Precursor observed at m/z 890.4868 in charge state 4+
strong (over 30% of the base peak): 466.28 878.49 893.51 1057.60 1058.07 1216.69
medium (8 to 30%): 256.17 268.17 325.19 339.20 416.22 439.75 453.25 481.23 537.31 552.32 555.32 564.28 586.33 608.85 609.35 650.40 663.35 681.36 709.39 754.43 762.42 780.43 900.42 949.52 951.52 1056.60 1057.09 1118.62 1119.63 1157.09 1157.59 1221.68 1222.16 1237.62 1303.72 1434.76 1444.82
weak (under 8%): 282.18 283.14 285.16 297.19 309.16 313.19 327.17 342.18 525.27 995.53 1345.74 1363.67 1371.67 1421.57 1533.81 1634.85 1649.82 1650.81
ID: AIALGEGPALPAGVQVPTGPQTVMSPGLAPMLAPPPR
Confidence in the match: very strong, 99%
Modified residues: none | Formula: C160H264N42O45S2 | Precursor mass error: +2.2 ppm | Intensity explained: 71% | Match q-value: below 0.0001 | Protein: Sal-like protein 3 (Sall3, Q62255) | Protein's organism: Mus musculus
Peaks accounted for: 466.28 is y4 | 537.31 is y5 | 650.40 is y6 | 878.49 is y8 | 439.75 is y8^2+ | 949.52 is y9 | 1119.63 is y11 | 1216.69 is y12 | 608.85 is y12^2+ | 1303.72 is y13 | 1434.76 is y14 | 1533.81 is y15 | 1634.85 is y16 | 1058.07 is y21^2+ | 256.17 is b3 | 555.32 is b6 | 709.39 is b8 | 780.43 is b9 | 893.51 is b10 | 1118.62 is b13 | 1345.74 is b15 | 1444.82 is b16 | 762.42 is b9-H2O | 268.17 is internal-PGL | 282.18 is internal-PAL | 283.14 is internal-GPQ | 285.16 is internal-GVQ | 309.16 is internal-PQT-H2O | 325.19 is internal-QVP | 327.17 is internal-PQT | 339.20 is internal-GPAL | 342.18 is internal-PML | 453.25 is internal-PAGVQ | 552.32 is internal-PAGVQV | 609.35 is y12^2+ isotope

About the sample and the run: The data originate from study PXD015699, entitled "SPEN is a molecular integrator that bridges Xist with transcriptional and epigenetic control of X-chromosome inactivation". Origin (species): Mus musculus. Sample details: material: nuclear extract; extract: GFP-trap immunoprecipitate. Protease used: trypsin. Instrument: Q Exactive HF-X, HCD.